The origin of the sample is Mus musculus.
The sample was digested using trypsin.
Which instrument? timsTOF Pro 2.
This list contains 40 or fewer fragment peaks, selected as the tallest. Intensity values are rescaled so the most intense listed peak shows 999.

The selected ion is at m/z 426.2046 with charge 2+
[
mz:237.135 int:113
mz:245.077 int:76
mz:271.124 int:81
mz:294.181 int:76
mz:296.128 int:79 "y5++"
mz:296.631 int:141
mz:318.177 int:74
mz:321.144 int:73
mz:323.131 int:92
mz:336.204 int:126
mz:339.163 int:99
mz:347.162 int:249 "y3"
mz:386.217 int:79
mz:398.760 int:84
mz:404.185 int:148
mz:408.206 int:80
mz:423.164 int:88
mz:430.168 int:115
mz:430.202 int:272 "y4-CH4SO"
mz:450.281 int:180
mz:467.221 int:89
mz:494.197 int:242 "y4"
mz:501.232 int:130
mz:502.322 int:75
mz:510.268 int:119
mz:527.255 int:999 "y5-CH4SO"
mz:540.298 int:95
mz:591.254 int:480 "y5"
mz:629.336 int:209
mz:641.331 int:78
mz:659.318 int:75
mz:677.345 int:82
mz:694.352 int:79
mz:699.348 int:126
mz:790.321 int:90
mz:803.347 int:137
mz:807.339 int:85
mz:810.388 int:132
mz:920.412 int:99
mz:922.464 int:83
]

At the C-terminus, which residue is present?
The residue is arginine (R).

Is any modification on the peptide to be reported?
Yes; oxidation on M4.

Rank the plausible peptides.
IFPM[Oxidation]GDR
Assignment confidence: confident

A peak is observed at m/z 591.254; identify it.
Ion y5 is the peak at m/z 591.254: the last 5 residues (PMGDR), charge 1+.

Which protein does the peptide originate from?
Proteasome subunit beta type-3 (Psmb3, Q9R1P1), residues 42 to 48.

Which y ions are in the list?
y3, y4 and y5.

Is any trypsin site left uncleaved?
Count: 0.